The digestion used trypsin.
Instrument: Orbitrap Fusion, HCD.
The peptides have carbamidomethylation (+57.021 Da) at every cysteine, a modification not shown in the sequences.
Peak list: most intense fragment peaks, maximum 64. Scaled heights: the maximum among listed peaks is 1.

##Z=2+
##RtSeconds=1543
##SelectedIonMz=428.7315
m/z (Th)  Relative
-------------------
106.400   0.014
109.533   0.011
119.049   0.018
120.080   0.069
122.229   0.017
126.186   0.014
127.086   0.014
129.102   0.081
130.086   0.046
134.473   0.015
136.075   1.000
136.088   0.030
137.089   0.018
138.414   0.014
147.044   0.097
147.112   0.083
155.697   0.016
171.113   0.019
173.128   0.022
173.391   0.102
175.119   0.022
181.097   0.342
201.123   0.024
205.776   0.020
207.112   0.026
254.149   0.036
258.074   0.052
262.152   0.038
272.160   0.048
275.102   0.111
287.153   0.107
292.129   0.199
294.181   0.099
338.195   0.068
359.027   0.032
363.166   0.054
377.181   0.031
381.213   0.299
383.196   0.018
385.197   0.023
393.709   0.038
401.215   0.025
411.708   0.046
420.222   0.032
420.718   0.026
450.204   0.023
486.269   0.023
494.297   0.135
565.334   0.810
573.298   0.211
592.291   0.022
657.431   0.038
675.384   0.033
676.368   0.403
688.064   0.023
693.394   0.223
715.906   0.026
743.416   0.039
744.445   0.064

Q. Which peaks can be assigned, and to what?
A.
* 120.080 = imm. F
* 129.102 = y1-H2O
* 130.086 = y1-NH3
* 136.075 = imm. Y
* 147.112 = y1
* 173.128 = int. IS-CO
* 201.123 = int. IS
* 254.149 = int. AIS-H2O
* 272.160 = int. AIS
* 275.102 = b2-NH3
* 292.129 = b2
* 294.181 = y2
* 338.195 = y6-H2O^2
* 363.166 = b3
* 381.213 = y3
* 420.222 = p-NH3^2
* 494.297 = y4
* 565.334 = y5
* 675.384 = y6-H2O
* 676.368 = y6-NH3
* 693.394 = y6

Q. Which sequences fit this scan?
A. YQAISFK
Certainty: very high

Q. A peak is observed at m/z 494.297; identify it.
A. The peak at m/z 494.297 belongs to y4, i.e. the last 4 residues (ISFK), charge 1+.